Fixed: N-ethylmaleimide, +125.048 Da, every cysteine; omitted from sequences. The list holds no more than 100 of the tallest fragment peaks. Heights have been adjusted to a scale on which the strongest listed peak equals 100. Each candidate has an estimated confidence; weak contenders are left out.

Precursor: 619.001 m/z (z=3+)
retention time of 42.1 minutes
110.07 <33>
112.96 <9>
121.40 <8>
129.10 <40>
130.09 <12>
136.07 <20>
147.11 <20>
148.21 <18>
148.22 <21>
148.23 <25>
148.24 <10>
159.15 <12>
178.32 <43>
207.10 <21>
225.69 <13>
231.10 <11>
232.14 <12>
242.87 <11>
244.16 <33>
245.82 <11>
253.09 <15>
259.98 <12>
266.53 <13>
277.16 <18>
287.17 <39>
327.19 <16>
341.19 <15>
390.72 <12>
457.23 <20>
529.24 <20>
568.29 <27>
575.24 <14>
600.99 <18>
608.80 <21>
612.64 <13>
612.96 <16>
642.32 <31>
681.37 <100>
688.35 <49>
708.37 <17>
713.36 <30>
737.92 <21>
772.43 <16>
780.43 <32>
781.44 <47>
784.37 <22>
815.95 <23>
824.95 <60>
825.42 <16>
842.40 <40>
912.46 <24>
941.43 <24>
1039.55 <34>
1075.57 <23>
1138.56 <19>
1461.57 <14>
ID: ERPAGGIVSTAKPPLSSTS
Estimated confidence: 0.90
Modified residues: none
Formula: C79H135N23O28
Explained intensity: 37%
Backbone bonds with an ion: 8 of 18
Species: Rhodotorula toruloides
Observed mass: 1853.981 Da
Stretches of unproven order: E1-G6, S9-A11, P13-L15, T18-S19
Labelled peaks: 207.10 y2; 341.19 b7 2+; 390.72 b8 2+; 568.29 b6; 681.37 b7; 688.35 y7; 737.92 b15 2+; 772.43 b16-H2O 2+; 780.43 b8; 781.44 b16 2+; 815.95 b17-H2O 2+; 824.95 b17 2+; 1039.55 b11; 1075.57 y11

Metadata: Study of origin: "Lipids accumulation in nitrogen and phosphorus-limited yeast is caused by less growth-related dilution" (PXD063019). Organisms in this study: Yarrowia lipolytica and Rhodotorula toruloides. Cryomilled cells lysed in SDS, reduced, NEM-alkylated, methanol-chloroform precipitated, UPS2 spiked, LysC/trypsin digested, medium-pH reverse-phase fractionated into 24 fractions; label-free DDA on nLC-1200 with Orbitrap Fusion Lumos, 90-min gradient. Sample details: strain: IFO0880; material: cells; method: label-free data-dependent acquisition, Orbitrap Fusion Lumos. The protein sample was treated with trypsin for digestion. Fragmentation type: HCD.